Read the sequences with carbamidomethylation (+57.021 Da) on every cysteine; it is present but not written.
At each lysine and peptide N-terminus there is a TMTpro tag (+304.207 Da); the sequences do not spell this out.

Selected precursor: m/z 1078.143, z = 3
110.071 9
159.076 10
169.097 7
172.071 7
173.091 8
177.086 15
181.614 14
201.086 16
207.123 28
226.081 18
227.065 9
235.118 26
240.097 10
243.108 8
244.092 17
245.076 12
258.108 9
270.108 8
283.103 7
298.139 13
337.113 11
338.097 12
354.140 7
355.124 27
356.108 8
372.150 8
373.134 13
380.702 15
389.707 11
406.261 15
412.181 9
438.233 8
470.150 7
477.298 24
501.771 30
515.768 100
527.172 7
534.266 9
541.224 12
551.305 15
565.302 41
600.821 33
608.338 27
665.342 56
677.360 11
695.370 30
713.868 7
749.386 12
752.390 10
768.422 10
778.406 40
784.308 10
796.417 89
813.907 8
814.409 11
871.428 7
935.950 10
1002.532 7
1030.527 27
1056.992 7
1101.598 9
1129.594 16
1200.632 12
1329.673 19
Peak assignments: b7++ 515.77 | b5+ 796.42 | b10++ 665.34 | b8++ 565.30 | b5-H2O+ 778.41 | b9++ 600.82 | b4+ 695.37 | internal-PH-CO 207.12 | b7+ 1030.53 | b3+ 608.34 | internal-ENE-H2O 355.12 | internal-PH 235.12 | b2+ 477.30 | b10+ 1329.67 | internal-EN-H2O 226.08 | internal-EN 244.09 | internal-AE 201.09 | b8+ 1129.59 | y2+ 177.09 | b1+ 406.26 | internal-ENE 373.13 | internal-AEP 298.14 | internal-DE 245.08 | b12++ 749.39 | b9+ 1200.63 | internal-PAENE 541.22 | b13++ iso1 814.41 | b4-H2O+ 677.36 | y2-H2O+ 159.08 | a5+ 768.42 | internal-EQ-H2O 240.10 | a8+ 1101.60 | internal-PAEN 412.18 | internal-EQ 258.11 | internal-PHVAE 534.27 | internal-DE-H2O 227.07 | imm. H 110.07 | internal-AE-CO 173.09 | b13++ 813.91 | internal-NEQ 372.15 | internal-NGA 243.11 | internal-NEQ-H2O 354.14 | b17++ 1056.99 | a7+ 1002.53 | b11++ 713.87 | internal-PA 169.10 | internal-NG 172.07
Potential peptides:
- TAMSTPHVAEPAENEQDEQDENGAEASA - 0.99
PTMs: only the fixed ones
Formula: C124[13C]7H203N35[15N]2O56S
Theoretical neutral mass: 3231.4071 Da
Intensity explained: 83%
Bonds covered: 14 of 27
Protein: Moesin (MSN, P26038)
Protein's organism: Homo sapiens
Neutral mass: 3231.407 Da
Peptide ends: one end was not made by the enzyme
Stretches of unproven order: P6-H7, N14-D17, E18-A26, S27-A28

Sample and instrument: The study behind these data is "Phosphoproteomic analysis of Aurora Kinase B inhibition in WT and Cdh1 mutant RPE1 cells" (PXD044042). Organism of origin: Homo sapiens. The peptides come from proteins digested with trypsin. The peptide ions were fragmented by HCD; the mass spectrometer was Orbitrap Eclipse.